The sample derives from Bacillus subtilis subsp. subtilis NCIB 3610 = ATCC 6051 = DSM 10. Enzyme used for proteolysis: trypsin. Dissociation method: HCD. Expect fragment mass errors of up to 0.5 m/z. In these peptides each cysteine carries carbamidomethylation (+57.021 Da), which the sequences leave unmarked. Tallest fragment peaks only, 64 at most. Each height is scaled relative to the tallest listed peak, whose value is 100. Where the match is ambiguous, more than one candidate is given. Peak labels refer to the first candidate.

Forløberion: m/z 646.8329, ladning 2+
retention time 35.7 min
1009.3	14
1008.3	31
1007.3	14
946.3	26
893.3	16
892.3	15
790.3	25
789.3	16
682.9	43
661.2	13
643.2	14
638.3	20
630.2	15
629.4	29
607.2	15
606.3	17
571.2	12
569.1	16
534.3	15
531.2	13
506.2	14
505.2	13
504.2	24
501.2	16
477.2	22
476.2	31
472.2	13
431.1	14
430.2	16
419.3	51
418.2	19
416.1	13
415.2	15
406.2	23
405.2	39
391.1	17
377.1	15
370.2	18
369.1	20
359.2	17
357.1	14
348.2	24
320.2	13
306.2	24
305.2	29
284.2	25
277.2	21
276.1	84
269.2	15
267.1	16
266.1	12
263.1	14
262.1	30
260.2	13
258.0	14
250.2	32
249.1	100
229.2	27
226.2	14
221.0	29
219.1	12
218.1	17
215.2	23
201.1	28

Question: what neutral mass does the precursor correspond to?
M = (m/z − 1.00728) × 2 = 1291.651 Da.

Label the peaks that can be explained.
- a2, 221.0
- b2, 249.1
- y2-H2O, 266.1
- y2-NH3, 267.1
- y2, 284.2
- a3, 320.2
- b3, 348.2
- a4, 377.1
- b4, 405.2
- y3, 415.2
- a5, 476.2
- b5, 504.2
- y5, 571.2
- y7, 789.3

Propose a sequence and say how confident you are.
- (-17.03)-QHVGVFAGVMHK: 99%